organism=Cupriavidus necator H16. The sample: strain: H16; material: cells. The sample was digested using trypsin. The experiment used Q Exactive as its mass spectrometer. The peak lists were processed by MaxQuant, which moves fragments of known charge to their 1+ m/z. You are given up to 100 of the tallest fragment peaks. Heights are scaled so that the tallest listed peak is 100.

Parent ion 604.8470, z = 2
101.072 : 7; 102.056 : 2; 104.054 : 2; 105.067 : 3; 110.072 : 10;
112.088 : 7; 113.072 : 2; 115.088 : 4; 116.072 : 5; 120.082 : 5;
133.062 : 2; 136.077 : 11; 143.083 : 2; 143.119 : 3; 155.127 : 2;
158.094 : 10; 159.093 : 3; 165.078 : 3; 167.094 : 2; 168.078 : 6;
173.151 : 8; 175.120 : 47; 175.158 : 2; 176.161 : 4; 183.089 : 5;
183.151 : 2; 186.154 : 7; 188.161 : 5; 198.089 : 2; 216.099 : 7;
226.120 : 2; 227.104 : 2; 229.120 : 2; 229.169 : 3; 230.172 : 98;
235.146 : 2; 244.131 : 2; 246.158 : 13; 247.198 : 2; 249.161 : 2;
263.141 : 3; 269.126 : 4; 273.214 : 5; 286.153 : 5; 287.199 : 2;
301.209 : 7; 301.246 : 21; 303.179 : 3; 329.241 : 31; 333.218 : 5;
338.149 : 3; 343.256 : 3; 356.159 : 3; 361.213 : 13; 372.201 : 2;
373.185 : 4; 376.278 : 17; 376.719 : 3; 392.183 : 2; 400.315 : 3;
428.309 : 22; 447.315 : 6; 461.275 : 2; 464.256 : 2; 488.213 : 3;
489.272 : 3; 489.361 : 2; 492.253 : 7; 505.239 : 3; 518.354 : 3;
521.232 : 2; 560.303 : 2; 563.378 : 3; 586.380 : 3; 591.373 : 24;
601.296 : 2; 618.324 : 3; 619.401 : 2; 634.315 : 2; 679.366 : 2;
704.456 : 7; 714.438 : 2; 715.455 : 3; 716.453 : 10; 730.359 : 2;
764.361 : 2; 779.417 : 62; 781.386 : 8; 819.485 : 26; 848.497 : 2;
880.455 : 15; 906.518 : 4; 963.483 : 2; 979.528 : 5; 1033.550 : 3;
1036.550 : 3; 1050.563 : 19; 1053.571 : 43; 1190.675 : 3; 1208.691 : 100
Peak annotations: 175.120 y1 +R, 303.179 y2 +Q, 505.239 y4 +DS, 618.324 y5 +I, 781.386 y6 +Y, 880.455 y7 +V, 329.241 b1 +[+229.1629]-V, 428.309 b2 +V, 591.373 b3 +Y, 704.456 b4 +I, 819.485 b5 +D, 906.518 b6 +S, 158.094 y1-NH3, 286.153 y2-NH3, 372.201 y3-H2O, 373.185 y3-NH3, 488.213 y4-NH3, 601.296 y5-NH3, 764.361 y6-NH3, 301.246 a1, 400.315 a2, 563.378 a3, 1208.691 prec, 392.183 int(YID), 101.072 Q immonium, 112.088 R-NH3 immonium, 136.077 Y immonium, 230.172 intact tag
Candidates, best first:
1. [+229.1629]-VVYIDSQR (very strong)
Modifications: a TMT 6/10/11-plex tag on the N-terminus | Calculated monoisotopic mass: 1207.6764 Da | Precursor error: +2.5 ppm | Backbone bonds with an ion: 7 of 7 | Organism: Cupriavidus necator | Stretches of unproven order: none